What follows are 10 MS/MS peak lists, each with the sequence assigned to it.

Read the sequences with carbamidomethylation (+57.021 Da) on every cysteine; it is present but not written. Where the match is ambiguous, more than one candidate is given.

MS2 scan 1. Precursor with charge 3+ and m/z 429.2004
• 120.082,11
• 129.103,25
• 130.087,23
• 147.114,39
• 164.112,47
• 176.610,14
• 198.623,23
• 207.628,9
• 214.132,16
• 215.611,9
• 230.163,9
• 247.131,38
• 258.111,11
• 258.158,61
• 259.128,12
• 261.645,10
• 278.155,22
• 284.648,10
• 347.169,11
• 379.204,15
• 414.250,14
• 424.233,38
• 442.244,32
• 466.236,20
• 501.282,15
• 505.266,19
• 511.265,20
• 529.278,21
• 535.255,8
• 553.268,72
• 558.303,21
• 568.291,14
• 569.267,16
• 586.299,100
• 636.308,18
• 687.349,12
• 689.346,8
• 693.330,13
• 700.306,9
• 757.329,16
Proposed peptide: RTPSSGM(ox)SSTMK
Posterior probability: 99%
Lower-ranked matches: none
Molecular formula: C49H88N16O20S2; Observed mass: 1284.579 Da
Fragment assignments: y1-H2O (129.103); y1-NH3 (130.087); y1 (147.114); a2 (230.163); b2 (258.158); y2 (278.155); b6-H2O++ (284.648); y3 (379.204); a4 (414.250); b4-H2O (424.233); b4 (442.244); y4 (466.236); a5 (501.282); b5-H2O (511.265); b5 (529.278); y5-H2O (535.255); y5 (553.268); a6 (558.303); b6-H2O (568.291); b6-NH3 (569.267); b6 (586.299); y6-CH4SO (636.308); y7-CH4SO (693.330); y6 (700.306); y7 (757.329)

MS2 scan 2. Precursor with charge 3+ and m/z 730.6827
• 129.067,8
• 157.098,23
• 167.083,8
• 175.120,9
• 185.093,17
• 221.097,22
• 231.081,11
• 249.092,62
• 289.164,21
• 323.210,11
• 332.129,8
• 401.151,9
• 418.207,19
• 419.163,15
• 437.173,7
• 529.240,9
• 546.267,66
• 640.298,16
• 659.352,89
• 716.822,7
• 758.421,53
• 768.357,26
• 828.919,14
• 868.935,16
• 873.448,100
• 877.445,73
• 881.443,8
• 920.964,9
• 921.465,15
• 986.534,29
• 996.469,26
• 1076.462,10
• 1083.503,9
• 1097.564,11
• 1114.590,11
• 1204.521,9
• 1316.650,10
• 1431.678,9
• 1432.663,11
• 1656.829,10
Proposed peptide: M(ox)TTSPPKDSDQLDVIQENR
Posterior probability: 99%
Lower-ranked matches: none
Molecular formula: C89H148N26O36S; Observed mass: 2189.026 Da
Fragment assignments: y1 (175.120); b2-CH4SO (185.093); a2 (221.097); b2-H2O (231.081); b2 (249.092); y2 (289.164); int PPK (323.210); b3-H2O (332.129); y3 (418.207); b4-H2O (419.163); b4 (437.173); y4-NH3 (529.240); y4 (546.267); int PPKDSD (640.298); y5 (659.352); b13++ (716.822); y6 (758.421); y14++ (828.919); y15-NH3++ (868.935); y7 (873.448); y15++ (877.445); y16++ (920.964); y16++ iso1 (921.465); y8 (986.534); b10 (1076.462); y9-NH3 (1097.564); y9 (1114.590); b11 (1204.521); y11 (1316.650); y12 (1431.678); y14 (1656.829)

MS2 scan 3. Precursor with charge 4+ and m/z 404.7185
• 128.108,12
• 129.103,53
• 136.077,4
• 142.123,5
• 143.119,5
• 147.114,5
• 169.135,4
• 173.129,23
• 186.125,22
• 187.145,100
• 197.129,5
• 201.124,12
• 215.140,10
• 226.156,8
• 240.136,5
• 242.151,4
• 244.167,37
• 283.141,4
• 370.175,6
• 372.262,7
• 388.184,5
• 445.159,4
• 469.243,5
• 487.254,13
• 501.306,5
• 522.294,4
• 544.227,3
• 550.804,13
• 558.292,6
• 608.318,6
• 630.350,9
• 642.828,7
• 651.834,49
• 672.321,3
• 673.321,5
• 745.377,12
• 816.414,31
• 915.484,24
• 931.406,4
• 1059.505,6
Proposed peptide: VTISDGKVADEEKPK
Posterior probability: 99%
Lower-ranked matches: none
Molecular formula: C69H118N18O26; Observed mass: 1614.845 Da
Fragment assignments: y1-H2O (129.103); y1 (147.114); a2 (173.129); int GK (186.125); int TI-CO (187.145); int TI-H2O (197.129); b2 (201.124); int TI (215.140); y2-H2O (226.156); y4-H2O++ (242.151); y2 (244.167); y3 (372.262); int SDGK (388.184); int ADEE (445.159); y4 (501.306); y9++ (522.294); y10++ (550.804); y11++ (608.318); y5 (630.350); y12-H2O++ (642.828); y12++ (651.834); y6 (745.377); y7 (816.414); y8 (915.484)

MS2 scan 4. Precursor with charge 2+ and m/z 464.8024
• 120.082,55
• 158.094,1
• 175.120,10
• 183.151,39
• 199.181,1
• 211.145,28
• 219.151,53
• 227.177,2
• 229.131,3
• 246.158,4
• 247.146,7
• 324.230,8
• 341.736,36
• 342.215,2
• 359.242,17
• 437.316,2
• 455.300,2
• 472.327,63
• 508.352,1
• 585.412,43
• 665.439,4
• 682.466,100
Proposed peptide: FVPLILAR
Posterior probability: 99%
Lower-ranked matches: none
Molecular formula: C46H77N11O9; Observed mass: 927.590 Da
Fragment assignments: imm. F (120.082); y1-NH3 (158.094); y1 (175.120); int PL-CO (183.151); int LI-CO (199.181); int PL (211.145); a2 (219.151); int LI (227.177); y2 (246.158); b2 (247.146); int PLI (324.230); y6++ (341.736); y3-NH3 (342.215); y3 (359.242); int PLIL (437.316); y4-NH3 (455.300); y4 (472.327); int PLILA (508.352); y5 (585.412); b6-H2O (665.439); y6 (682.466)

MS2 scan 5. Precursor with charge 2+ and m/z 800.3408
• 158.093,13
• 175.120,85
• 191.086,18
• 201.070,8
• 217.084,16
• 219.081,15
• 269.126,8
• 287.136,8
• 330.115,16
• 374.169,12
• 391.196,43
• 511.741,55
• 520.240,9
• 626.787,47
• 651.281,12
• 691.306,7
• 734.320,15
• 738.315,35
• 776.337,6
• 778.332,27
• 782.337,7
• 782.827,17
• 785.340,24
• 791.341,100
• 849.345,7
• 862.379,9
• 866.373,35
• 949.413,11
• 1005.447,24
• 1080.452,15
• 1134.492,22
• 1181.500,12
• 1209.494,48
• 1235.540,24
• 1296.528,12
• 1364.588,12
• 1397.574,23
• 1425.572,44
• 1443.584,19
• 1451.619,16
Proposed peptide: MSETERQSMESER
Posterior probability: 99%
Lower-ranked matches: none
Molecular formula: C60H102N20O27S2; Observed mass: 1598.667 Da
Fragment assignments: y1-NH3 (158.093); y1 (175.120); a2 (191.086); b2-H2O (201.070); int SE (217.084); b2 (219.081); y2-NH3 (287.136); b3-H2O (330.115); y3-NH3 (374.169); y3 (391.196); y8++ (511.741); y4 (520.240); y10++ (626.787); y5 (651.281); y11++ (691.306); b6 (734.320); y6 (738.315); precursor-H2O++ (791.341); y7-NH3 (849.345); b7 (862.379); y7 (866.373); b8 (949.413); y8-NH3 (1005.447); b9 (1080.452); y9-NH3 (1134.492); a10 (1181.500); b10 (1209.494); y10-NH3 (1235.540); b11 (1296.528); y11-NH3 (1364.588); a12 (1397.574); b12 (1425.572); y12-NH3 (1451.619)

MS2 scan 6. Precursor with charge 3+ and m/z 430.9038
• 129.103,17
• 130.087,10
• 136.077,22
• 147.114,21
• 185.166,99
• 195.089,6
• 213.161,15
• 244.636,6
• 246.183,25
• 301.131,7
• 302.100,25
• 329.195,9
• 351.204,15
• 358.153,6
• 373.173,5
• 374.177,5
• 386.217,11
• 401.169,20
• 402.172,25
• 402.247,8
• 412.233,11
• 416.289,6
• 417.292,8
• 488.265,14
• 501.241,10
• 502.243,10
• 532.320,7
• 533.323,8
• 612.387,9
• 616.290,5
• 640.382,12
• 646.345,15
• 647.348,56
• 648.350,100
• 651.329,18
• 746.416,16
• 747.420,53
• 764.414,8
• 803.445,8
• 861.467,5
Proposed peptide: RATTPLYHGFK
Posterior probability: 99%
Lower-ranked matches: none
Molecular formula: C60H91N17O15; Observed mass: 1289.690 Da
Fragment assignments: y1-H2O (129.103); y1-NH3 (130.087); imm. Y (136.077); y1 (147.114); y4++ (244.636); b3 (329.195); y3 (351.204); int YHG (358.153); b4-H2O (412.233); y4 (488.265); a6 (612.387); b6 (640.382); y5 (651.329); y6 (764.414); b7 (803.445); y7 (861.467)

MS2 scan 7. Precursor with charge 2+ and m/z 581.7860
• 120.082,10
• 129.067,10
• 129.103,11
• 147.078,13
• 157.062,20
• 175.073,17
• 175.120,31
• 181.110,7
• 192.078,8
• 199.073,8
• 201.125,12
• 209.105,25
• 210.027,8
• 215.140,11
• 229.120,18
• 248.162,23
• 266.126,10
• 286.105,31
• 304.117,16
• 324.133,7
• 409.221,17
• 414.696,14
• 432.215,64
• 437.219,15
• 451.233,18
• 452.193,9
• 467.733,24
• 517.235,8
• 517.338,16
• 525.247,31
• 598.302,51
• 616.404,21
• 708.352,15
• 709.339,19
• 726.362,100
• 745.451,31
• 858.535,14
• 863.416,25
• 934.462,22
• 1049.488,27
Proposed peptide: IDAHQFFER
Posterior probability: 99%
Lower-ranked matches: none
Molecular formula: C53H75N15O15; Observed mass: 1161.557 Da
Fragment assignments: imm. F (120.082); y1 (175.120); int AH-CO (181.110); a2 (201.125); int AH (209.105); b2 (229.120); int HQ (266.126); int DAH (324.133); a4 (409.221); y6++ (432.215); b4 (437.219); y3 (451.233); int DAHQ (452.193); y7++ (467.733); y8++ (525.247); y4 (598.302); y5-H2O (708.352); y5-NH3 (709.339); y5 (726.362); y6 (863.416); y7 (934.462); y8 (1049.488)

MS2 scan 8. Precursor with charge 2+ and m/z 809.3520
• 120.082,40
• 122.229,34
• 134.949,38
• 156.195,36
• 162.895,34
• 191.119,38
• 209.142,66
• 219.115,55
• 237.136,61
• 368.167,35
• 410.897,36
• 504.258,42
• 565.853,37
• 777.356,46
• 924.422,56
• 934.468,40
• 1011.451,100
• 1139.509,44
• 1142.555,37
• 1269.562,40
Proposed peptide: FAMEQSFSADTGGGGR
Posterior probability: 90%
Lower-ranked matches: none
Molecular formula: C67H100N20O25S; Observed mass: 1616.689 Da
Fragment assignments: imm. F (120.082); a2 (191.119); b2 (219.115); y6 (504.258); y9 (777.356); y10 (924.422); y11 (1011.451); y12 (1139.509)

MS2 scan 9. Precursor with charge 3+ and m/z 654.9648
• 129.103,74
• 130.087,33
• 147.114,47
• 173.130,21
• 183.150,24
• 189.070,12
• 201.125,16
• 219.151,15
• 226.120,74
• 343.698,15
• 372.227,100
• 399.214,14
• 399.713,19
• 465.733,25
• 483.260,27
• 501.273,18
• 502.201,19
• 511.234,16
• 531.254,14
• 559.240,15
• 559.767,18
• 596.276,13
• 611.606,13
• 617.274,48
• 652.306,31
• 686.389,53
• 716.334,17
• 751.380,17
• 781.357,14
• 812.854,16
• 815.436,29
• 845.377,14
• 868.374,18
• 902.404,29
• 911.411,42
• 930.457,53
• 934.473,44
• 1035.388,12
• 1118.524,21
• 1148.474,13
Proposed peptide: LPQM(ox)ETEGMDEGKEPQK
Posterior probability: 99%
Lower-ranked matches: none
Molecular formula: C80H131N21O32S2; Observed mass: 1961.873 Da
Fragment assignments: y1-H2O (129.103); y1-NH3 (130.087); y1 (147.114); a2 (183.150); int GM (189.070); int PQ (226.120); y6++ (343.698); y3 (372.227); y7-H2O++ (399.214); y8++ (465.733); y4-H2O (483.260); y4 (501.273); int PQM(ox)E (502.201); y9++ (531.254); y10++ (559.767); y16+++ (617.274); y6 (686.389); b6 (716.334); y14++ (812.854); y7 (815.436); b7 (845.377); y15-NH3++ (868.374); b8 (902.404); y8 (930.457); y10 (1118.524); b10 (1148.474)

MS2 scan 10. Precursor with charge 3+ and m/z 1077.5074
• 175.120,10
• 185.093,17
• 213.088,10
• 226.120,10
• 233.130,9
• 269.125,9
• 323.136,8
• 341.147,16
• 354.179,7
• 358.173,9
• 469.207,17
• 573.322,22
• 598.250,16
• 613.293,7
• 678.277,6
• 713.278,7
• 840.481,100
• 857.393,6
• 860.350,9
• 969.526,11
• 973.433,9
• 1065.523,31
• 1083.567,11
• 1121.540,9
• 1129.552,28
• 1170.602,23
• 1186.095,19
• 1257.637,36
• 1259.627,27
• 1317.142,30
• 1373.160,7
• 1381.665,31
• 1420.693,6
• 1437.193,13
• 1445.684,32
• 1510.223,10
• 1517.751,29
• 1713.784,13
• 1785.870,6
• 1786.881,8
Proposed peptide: DPQQEDFLQGRMPGNPYSSNEPGIGPLMR
Posterior probability: 99%
Lower-ranked matches: none
Molecular formula: C138H212N40O46S2; Observed mass: 3229.500 Da
Fragment assignments: y1 (175.120); a2 (185.093); b2 (213.088); int PQ (226.120); int PGN (269.125); b3-H2O (323.136); b3 (341.147); int PQQ (354.179); b4 (469.207); y5 (573.322); b5 (598.250); int PYSSNE (678.277); b6 (713.278); y8 (840.481); b15++ (857.393); b7 (860.350); y9 (969.526); b8 (973.433); y20++ (1065.523); y10 (1083.567); y21++ (1129.552); y11 (1170.602); y22++ (1186.095); y12 (1257.637); y23++ (1259.627); y24++ (1317.142); y25-NH3++ (1373.160); y25++ (1381.665); y13 (1420.693); y26-NH3++ (1437.193); y26++ (1445.684); y14 (1517.751); b15 (1713.784); y17 (1785.870); y17 iso1 (1786.881)

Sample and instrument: Proteins were proteolysed with trypsin. Tandem mass spectra were obtained on Orbitrap Exploris 480 by means of HCD fragmentation.